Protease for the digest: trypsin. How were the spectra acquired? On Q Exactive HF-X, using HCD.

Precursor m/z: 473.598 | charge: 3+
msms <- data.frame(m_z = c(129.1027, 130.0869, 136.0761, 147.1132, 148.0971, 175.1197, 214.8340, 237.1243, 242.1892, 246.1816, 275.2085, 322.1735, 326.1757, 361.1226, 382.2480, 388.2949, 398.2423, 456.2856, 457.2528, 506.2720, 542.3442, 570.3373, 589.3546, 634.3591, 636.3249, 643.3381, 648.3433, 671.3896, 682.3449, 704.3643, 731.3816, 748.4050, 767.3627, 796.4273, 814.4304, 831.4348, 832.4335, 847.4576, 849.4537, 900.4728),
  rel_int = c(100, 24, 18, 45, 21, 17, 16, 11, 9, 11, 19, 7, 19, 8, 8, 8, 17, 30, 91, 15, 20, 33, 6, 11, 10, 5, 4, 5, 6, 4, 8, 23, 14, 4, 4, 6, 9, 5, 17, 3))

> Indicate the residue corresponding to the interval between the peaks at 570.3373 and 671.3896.
The match is threonine (T): gap 101.0523, residue mass 101.0477.

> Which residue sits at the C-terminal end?
Lysine (K)

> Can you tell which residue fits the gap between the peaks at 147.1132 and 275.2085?
Between the peaks lies a gap of 128.0953, matching lysine (K), for which the residue mass is 128.0950.

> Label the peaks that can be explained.
| m/z | ion |
|---|---|
| 129.1027 | y1-18 |
| 130.0869 | y1-17 |
| 147.1132 | y1 |
| 242.1892 | IK internal |
| 275.2085 | y2 |
| 388.2949 | y3 |
| 457.2528 | b4 |
| 542.3442 | a5 |
| 570.3373 | b5 |
| 634.3591 | y5 |
| 671.3896 | b6 |
| 731.3816 | y6-17 |
| 748.4050 | y6 |
| 831.4348 | y7-18 |
| 832.4335 | y7-17 |
| 849.4537 | y7 |

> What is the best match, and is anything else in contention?
1) RVSNITNDMIKK, very high

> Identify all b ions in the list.
b4, b5 and b6.

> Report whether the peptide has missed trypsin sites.
Cleavage was missed after R1 and K11, for a total of 2.